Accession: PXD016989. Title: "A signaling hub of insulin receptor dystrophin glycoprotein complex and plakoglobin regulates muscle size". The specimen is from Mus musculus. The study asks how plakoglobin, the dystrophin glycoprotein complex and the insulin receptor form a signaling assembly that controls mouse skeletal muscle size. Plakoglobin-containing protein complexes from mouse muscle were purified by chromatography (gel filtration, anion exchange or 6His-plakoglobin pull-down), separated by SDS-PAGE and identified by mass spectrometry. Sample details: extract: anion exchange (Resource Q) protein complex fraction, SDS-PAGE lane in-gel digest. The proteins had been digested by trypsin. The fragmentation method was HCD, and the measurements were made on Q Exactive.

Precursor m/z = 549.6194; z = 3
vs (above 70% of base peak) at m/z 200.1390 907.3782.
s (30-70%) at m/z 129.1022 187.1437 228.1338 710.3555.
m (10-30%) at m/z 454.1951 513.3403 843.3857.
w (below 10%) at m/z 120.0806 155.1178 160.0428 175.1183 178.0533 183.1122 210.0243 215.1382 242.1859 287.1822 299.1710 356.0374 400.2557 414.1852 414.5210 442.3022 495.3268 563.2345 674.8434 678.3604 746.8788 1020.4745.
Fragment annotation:
907.3782 y8
454.1951 y8++
1020.4745 y9
674.8434 y12++
710.3555 y13++
228.1338 b2
299.1710 b3
129.1022 y1-H2O
843.3857 y8-CH4SO
678.3604 y13-CH4SO++
200.1390 a2
242.1859 LK internal
400.2557 ASLK internal
442.3022 SLKI internal
Peptide: NLASLKIPSAEM(+15.99)NDK - 90%
Modifications: oxidation on M12; Calculated mass: 1645.8345 Da; Matched intensity: 73%; Cleavages seen: 4 of 14; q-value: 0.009; Protein match: Titin (Ttn, A2ASS6); Protein positions: 7586-7600; Organism: Mus musculus; Precursor neutral mass: 1645.836 Da